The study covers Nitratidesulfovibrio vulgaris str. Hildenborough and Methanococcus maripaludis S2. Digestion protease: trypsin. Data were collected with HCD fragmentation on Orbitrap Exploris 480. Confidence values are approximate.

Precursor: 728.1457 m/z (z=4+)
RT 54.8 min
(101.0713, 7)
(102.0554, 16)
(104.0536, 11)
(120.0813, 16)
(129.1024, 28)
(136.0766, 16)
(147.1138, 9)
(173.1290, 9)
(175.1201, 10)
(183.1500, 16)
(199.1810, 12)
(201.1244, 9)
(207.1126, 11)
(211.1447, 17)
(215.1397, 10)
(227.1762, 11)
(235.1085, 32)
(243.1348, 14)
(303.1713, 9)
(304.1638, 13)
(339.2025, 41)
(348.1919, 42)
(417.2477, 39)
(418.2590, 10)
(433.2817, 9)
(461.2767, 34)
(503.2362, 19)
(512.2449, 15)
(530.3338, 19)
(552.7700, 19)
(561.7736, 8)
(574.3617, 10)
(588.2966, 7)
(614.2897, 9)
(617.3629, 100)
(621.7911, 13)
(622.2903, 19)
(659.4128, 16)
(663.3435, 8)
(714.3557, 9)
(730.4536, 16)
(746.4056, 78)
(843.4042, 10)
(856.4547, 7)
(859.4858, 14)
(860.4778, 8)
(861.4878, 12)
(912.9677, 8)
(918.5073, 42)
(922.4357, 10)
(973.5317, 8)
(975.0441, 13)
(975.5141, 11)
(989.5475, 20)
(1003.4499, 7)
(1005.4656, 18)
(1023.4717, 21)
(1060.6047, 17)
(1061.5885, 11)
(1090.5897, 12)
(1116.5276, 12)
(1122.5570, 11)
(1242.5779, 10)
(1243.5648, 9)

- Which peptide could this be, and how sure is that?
  YAILIEEEPTLDHVLSLNIESILER [99%]

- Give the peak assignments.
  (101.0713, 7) unassigned
(102.0554, 16) imm. E
(104.0536, 11) unassigned
(120.0813, 16) unassigned
(129.1024, 28) unassigned
(136.0766, 16) imm. Y
(147.1138, 9) unassigned
(173.1290, 9) unassigned
(175.1201, 10) y1
(183.1500, 16) unassigned
(199.1810, 12) unassigned
(201.1244, 9) unassigned
(207.1126, 11) a2
(211.1447, 17) unassigned
(215.1397, 10) unassigned
(227.1762, 11) unassigned
(235.1085, 32) b2
(243.1348, 14) unassigned
(303.1713, 9) unassigned
(304.1638, 13) y2
(339.2025, 41) unassigned
(348.1919, 42) b3
(417.2477, 39) y3
(418.2590, 10) unassigned
(433.2817, 9) a4
(461.2767, 34) b4
(503.2362, 19) unassigned
(512.2449, 15) unassigned
(530.3338, 19) y4
(552.7700, 19) unassigned
(561.7736, 8) unassigned
(574.3617, 10) b5
(588.2966, 7) unassigned
(614.2897, 9) unassigned
(617.3629, 100) y5
(621.7911, 13) unassigned
(622.2903, 19) unassigned
(659.4128, 16) unassigned
(663.3435, 8) internal-PTLDHV
(714.3557, 9) unassigned
(730.4536, 16) unassigned
(746.4056, 78) y6
(843.4042, 10) unassigned
(856.4547, 7) unassigned
(859.4858, 14) y7
(860.4778, 8) unassigned
(861.4878, 12) unassigned
(912.9677, 8) unassigned
(918.5073, 42) unassigned
(922.4357, 10) unassigned
(973.5317, 8) y8
(975.0441, 13) y17^2
(975.5141, 11) unassigned
(989.5475, 20) unassigned
(1003.4499, 7) unassigned
(1005.4656, 18) unassigned
(1023.4717, 21) unassigned
(1060.6047, 17) unassigned
(1061.5885, 11) unassigned
(1090.5897, 12) unassigned
(1116.5276, 12) unassigned
(1122.5570, 11) unassigned
(1242.5779, 10) unassigned
(1243.5648, 9) unassigned
Another precursor seems to contribute: FAIRDMGMTVAAGMAIQVTAK [z=3] - y1 (147.1138); y6 (659.4128); y8 (861.4878); y9 (918.5073); b8 (922.4357); y10 (989.5475); b9 (1023.4717)